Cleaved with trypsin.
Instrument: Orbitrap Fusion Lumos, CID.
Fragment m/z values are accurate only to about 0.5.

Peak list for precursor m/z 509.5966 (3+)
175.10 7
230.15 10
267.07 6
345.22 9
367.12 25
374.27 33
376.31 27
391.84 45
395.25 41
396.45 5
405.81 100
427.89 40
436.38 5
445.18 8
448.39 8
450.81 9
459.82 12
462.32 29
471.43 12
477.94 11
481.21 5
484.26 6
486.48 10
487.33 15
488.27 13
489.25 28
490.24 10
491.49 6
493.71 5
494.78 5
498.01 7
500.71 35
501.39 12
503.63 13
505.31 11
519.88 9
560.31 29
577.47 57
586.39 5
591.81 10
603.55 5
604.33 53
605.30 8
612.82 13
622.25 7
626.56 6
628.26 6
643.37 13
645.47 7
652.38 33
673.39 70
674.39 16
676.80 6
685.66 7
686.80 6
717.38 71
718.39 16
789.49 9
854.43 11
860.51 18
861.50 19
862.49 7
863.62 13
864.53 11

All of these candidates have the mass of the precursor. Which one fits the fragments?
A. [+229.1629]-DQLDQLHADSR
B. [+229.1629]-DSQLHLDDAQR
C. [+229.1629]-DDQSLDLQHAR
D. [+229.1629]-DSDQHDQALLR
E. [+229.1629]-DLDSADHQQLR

It's B: [+229.1629]-DSQLHLDDAQR. Matches (b and y ions) = 7 for A, 18 for B, 5 for C, 4 for D and 5 for E.

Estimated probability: 0.99
Annotation: 175.10 (y1), 345.22 (b1), 374.27 (y3), 395.25 (y10 3+), 405.81 (b5 2+), 427.89 (y7 2+), 462.32 (b6 2+), 484.26 (y8 2+), 489.25 (y4), 490.24 (y4 isotope), 503.63 (prec-H2O 3+), 519.88 (b7 2+), 560.31 (b3), 577.47 (b8 2+), 591.81 (y10 2+), 604.33 (y5), 605.30 (y5 isotope), 612.82 (b9 2+), 673.39 (b4), 674.39 (b4 isotope), 676.80 (b10 2+), 717.38 (y6), 718.39 (y6 isotope), 854.43 (y7)